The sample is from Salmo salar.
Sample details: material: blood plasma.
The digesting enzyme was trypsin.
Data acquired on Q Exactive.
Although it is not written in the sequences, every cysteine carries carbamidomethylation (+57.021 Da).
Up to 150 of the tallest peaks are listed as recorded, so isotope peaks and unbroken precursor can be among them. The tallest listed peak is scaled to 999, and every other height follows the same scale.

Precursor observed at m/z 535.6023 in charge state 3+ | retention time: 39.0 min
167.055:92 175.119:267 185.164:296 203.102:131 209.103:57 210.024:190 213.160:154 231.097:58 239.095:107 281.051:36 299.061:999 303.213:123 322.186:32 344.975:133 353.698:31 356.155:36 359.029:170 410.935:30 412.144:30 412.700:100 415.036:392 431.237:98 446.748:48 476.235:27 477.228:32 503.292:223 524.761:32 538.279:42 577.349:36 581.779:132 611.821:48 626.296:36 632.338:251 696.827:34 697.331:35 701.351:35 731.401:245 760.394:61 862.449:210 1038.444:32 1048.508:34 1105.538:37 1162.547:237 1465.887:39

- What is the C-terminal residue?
  R (arginine).

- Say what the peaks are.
  y1 (175.119); y2 (303.213); y4 (503.292); y5 (632.338); y6 (731.401); y7 (862.449); y9 (1048.508); y9^2 (524.761); y10 (1105.538); y11 (1162.547); y11^2 (581.779); y13^2 (696.827); b2 (213.160); a2 (185.164); internal TE-28 (203.102); internal TE (231.097); y13^2 iso1 (697.331)

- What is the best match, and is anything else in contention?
  VLTEGGGEMVEAEKR (99%)